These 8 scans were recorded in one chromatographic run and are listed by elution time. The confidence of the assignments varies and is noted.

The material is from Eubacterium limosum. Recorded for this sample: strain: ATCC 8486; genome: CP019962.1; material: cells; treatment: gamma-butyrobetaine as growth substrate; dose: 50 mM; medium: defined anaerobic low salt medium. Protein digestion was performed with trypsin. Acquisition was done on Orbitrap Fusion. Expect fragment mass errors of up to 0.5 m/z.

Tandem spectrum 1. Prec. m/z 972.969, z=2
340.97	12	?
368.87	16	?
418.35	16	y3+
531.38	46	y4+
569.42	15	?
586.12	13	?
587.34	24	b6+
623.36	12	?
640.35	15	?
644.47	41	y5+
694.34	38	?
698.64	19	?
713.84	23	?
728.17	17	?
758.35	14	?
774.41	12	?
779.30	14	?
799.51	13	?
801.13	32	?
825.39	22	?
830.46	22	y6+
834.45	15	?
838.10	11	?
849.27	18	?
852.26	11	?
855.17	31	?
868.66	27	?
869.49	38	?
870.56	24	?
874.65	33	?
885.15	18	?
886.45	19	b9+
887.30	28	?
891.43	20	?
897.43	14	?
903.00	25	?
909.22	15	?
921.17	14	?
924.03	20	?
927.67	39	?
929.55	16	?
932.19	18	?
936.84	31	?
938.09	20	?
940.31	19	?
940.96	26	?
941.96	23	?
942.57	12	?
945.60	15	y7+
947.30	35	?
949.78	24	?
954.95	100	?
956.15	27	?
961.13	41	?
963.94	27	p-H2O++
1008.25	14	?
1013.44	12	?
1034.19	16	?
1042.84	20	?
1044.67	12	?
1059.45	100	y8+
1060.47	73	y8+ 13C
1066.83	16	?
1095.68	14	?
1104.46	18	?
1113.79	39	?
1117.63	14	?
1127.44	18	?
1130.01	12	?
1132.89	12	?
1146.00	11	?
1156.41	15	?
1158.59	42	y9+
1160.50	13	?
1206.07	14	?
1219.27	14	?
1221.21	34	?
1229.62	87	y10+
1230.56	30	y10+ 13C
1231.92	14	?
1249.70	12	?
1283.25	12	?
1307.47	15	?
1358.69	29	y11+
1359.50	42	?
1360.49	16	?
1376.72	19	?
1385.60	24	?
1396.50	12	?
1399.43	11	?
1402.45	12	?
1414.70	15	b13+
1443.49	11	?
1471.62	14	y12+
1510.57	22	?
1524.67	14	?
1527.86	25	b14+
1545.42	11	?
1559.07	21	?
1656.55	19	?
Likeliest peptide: EAGESIEAVNDWLLENR
P(correct): 0.99
Close rivals: none
Modified residues: none | Molecular formula: C83H129N23O31 | Calculated mass: 1943.9225 Da | Stretches of unproven order: E1-S5, E15-R17

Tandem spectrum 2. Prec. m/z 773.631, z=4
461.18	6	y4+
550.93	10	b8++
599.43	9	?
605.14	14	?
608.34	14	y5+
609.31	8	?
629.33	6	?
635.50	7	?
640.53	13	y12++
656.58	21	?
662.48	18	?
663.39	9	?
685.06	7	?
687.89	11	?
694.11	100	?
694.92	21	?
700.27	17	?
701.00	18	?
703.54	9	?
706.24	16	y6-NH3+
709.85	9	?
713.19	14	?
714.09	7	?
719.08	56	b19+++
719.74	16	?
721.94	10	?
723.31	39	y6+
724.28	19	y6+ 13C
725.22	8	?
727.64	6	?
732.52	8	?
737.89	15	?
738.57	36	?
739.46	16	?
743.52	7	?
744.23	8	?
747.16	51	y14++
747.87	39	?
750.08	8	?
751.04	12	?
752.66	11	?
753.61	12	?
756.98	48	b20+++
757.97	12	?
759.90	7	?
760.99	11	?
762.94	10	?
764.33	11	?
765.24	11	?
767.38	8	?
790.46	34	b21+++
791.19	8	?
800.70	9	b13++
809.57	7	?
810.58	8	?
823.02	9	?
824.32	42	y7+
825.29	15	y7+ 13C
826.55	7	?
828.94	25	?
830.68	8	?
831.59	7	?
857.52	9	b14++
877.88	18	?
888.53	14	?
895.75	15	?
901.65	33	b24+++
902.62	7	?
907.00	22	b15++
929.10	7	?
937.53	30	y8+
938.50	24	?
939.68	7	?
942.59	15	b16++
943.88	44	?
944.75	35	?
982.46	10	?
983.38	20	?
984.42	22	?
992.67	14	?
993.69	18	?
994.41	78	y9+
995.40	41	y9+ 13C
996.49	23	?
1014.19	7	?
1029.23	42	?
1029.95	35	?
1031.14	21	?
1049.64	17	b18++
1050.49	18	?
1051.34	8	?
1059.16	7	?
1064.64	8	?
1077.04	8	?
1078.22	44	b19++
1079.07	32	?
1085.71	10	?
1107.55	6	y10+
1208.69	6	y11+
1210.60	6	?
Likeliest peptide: YDKEQHLWVAVDDNVATIGITDFAQDK
P(correct): 0.99
Close rivals: none
Modified residues: none | Molecular formula: C138H207N35O46 | Calculated mass: 3090.4934 Da | Stretches of unproven order: Y1-W8, V9-D13, Q25-K27

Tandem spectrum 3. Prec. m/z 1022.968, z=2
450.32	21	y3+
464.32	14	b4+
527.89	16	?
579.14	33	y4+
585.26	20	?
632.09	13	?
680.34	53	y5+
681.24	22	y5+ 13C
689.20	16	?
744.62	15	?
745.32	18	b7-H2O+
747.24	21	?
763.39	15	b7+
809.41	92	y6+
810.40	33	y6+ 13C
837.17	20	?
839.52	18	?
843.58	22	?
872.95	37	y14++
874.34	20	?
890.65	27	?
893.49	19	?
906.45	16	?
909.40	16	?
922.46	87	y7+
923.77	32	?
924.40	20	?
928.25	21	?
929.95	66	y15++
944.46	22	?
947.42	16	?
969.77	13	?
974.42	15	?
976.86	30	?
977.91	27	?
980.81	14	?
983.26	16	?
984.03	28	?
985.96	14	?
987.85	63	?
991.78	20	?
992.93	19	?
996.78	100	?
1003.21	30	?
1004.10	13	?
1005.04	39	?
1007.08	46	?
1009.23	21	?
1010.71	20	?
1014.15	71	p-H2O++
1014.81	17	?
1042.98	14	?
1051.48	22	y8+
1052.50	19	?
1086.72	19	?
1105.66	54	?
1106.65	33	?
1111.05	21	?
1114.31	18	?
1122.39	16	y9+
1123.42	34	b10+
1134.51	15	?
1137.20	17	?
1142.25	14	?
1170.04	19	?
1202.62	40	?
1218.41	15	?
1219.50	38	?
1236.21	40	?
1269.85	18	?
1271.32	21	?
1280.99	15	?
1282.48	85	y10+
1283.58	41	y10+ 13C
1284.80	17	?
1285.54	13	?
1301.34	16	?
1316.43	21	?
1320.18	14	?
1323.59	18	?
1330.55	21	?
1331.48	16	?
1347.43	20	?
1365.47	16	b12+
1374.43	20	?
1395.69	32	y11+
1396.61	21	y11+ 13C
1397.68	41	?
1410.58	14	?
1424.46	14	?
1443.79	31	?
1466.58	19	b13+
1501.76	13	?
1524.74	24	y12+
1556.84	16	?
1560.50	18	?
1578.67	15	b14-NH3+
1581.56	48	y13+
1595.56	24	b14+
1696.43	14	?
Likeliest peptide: SVNYGELC(cam)AEIETEFQR
P(correct): 0.99
Close rivals: none
Modified residues: carbamidomethylation on C8 | Molecular formula: C87H133N23O32S | Calculated mass: 2043.9208 Da | Stretches of unproven order: S1-V2, F15-R17

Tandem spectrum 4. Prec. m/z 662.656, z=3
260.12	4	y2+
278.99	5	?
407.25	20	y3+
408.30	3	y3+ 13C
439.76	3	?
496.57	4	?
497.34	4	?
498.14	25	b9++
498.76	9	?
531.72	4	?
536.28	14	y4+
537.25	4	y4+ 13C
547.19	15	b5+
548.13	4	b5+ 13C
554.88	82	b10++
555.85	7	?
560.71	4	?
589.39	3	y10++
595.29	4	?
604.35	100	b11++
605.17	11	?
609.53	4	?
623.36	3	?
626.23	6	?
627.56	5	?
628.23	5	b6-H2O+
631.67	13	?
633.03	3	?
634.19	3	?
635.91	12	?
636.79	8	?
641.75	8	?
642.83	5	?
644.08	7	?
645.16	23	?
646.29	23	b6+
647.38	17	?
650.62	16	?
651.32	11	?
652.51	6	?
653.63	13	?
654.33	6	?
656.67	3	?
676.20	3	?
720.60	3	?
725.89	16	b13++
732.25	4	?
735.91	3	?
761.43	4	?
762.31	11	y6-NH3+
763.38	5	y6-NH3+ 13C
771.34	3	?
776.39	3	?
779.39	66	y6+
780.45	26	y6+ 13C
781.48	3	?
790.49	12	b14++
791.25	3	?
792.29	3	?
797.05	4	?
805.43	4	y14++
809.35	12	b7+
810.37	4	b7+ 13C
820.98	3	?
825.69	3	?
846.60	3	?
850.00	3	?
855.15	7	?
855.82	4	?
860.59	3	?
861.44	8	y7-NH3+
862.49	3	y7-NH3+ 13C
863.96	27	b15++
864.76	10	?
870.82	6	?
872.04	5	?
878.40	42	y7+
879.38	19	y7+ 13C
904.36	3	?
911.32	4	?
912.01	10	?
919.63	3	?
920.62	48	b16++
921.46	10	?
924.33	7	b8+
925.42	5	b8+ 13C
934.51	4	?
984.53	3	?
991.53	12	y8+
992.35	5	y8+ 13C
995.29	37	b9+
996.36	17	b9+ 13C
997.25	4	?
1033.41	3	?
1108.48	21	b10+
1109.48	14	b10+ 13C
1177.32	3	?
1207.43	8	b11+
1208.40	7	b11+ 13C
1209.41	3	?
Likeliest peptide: TC(cam)DAVVYDALVNEEFLK
P(correct): 0.99
Close rivals: none
Modified residues: carbamidomethylation on C2 | Molecular formula: C88H136N20O30S | Calculated mass: 1984.9452 Da | Stretches of unproven order: T1-D3, A4-V5, N12-E13

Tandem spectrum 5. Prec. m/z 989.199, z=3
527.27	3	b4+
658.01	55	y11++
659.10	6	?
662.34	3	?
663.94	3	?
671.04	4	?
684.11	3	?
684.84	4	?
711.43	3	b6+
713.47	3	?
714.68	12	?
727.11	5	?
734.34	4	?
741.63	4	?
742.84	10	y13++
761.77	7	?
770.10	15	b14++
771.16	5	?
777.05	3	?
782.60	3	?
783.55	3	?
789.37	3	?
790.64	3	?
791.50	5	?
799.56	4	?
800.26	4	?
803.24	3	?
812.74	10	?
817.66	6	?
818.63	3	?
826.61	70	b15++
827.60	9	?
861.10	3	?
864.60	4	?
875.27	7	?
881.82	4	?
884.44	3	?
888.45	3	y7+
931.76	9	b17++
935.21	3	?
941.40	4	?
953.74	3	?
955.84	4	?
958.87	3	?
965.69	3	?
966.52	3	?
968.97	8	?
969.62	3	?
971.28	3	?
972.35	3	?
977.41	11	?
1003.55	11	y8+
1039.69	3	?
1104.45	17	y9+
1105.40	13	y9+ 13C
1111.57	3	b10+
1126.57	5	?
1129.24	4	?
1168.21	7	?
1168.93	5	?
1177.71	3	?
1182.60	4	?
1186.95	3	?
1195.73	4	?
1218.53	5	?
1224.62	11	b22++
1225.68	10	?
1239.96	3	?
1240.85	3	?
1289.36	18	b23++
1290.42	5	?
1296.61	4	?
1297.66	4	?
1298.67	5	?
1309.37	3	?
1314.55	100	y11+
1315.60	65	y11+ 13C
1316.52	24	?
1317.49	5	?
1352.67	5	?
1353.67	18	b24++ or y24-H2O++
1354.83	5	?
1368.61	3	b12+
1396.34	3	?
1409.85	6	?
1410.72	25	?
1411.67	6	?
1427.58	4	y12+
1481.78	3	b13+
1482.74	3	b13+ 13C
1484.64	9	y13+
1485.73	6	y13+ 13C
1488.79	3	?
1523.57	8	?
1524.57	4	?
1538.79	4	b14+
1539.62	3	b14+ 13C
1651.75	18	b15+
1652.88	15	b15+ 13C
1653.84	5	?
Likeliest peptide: KLWVALAEAEQELGLPITDEQIEELK
P(correct): 0.99
Close rivals: none
Modified residues: none | Molecular formula: C134H217N31O44 | Calculated mass: 2964.5696 Da | Stretches of unproven order: K1-V4, A5-L6, A7-E10, Q11-E12, P16-I17, E20-I22, E24-K26

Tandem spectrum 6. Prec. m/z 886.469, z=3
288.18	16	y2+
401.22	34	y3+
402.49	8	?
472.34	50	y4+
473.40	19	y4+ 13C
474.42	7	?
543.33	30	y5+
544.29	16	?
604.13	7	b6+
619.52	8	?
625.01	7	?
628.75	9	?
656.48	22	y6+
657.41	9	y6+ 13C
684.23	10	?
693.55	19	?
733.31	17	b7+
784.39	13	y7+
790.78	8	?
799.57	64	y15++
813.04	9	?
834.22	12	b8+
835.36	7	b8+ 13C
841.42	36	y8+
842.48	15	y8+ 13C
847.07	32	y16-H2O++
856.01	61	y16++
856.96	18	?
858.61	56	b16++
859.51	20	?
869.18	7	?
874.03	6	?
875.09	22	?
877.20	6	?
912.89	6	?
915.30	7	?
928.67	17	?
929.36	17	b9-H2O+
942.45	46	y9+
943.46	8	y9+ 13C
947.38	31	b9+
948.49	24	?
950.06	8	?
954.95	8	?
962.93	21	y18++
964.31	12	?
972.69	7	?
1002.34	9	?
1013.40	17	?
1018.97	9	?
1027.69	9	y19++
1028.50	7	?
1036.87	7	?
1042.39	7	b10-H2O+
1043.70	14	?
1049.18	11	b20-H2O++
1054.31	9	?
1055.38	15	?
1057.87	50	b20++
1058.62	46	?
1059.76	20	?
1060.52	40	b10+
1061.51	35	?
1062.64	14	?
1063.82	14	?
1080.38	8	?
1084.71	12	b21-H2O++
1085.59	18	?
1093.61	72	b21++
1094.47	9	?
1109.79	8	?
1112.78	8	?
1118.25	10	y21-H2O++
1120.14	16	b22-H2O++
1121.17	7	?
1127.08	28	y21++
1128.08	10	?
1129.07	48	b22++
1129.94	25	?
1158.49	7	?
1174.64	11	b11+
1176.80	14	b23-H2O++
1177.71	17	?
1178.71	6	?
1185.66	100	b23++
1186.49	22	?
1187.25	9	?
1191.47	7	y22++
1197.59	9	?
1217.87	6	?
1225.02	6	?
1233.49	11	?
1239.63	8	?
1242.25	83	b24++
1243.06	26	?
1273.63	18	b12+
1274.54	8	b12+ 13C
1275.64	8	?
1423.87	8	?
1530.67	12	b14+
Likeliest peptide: GFAEQAETIINVEQNATGQLAALLR
P(correct): 0.99
Close rivals: none
Modified residues: none | Molecular formula: C115H189N33O39 | Calculated mass: 2656.3820 Da | Stretches of unproven order: G1-A3, Q5-A6, E13-Q14, N15-A16

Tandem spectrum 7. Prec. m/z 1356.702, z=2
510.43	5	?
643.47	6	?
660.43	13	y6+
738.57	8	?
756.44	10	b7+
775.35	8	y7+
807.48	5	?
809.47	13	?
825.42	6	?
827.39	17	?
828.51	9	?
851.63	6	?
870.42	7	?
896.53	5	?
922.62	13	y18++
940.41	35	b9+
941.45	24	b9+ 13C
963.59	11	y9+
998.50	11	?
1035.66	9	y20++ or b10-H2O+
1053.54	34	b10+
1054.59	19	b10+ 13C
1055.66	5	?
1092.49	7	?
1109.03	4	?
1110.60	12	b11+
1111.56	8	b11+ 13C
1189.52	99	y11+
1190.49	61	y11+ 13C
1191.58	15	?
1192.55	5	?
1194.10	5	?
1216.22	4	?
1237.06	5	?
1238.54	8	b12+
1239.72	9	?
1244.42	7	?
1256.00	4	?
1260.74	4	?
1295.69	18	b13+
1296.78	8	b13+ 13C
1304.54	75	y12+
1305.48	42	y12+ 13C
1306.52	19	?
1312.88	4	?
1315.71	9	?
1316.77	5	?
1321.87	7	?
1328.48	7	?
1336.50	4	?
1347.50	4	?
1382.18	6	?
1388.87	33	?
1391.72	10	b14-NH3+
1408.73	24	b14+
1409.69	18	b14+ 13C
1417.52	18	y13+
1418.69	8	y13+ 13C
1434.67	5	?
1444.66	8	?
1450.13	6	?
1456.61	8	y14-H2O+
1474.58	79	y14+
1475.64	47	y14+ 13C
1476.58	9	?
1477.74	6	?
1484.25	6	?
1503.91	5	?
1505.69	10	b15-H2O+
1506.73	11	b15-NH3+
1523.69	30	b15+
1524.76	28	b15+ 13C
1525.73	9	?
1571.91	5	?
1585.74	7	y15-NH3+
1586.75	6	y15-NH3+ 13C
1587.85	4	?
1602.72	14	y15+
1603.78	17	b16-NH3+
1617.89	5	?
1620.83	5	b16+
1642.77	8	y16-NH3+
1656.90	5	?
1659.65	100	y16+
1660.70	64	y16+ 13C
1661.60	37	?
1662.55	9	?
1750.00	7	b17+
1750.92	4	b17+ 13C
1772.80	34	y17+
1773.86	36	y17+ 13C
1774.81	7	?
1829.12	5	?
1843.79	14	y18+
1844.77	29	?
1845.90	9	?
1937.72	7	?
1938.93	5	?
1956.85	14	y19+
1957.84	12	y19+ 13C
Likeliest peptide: IDVDTVILAIGQGIDPEGMDGLELTK
P(correct): 0.50
Close rivals: IDVDTVILAIGQGIDPEGMDGIELTK, probability 0.50

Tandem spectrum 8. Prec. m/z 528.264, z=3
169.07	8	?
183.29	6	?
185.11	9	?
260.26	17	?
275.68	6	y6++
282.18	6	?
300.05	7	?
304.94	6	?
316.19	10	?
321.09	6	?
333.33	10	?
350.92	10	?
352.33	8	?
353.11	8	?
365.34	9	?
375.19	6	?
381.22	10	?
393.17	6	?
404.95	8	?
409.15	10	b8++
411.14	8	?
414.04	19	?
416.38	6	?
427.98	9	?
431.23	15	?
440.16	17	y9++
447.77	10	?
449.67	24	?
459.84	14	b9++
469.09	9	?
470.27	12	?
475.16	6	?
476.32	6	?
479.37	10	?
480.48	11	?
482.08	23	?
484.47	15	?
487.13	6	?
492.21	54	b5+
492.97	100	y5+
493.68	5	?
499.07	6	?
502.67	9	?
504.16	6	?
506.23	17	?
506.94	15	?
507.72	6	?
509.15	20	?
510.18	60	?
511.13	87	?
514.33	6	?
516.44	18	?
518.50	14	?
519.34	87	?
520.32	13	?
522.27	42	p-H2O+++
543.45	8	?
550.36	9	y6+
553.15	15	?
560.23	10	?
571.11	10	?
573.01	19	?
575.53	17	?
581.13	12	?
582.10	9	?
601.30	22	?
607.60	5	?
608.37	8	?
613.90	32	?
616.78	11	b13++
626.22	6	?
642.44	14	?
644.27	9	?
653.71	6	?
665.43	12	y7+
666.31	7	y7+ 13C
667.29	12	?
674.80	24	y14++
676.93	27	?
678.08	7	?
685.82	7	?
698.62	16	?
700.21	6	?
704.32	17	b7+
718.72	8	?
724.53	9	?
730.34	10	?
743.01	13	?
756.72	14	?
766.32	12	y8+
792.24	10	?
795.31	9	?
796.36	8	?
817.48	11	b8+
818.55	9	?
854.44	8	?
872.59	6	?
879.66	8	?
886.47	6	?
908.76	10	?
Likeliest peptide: AYGAELVLTDGAAGM(ox)K
P(correct): 0.99
Close rivals: none
Modified residues: oxidation on M15 | Molecular formula: C68H111N17O24S | Calculated mass: 1581.7709 Da | Stretches of unproven order: A1-Y2, G3-E5, L6-V7, G14-K16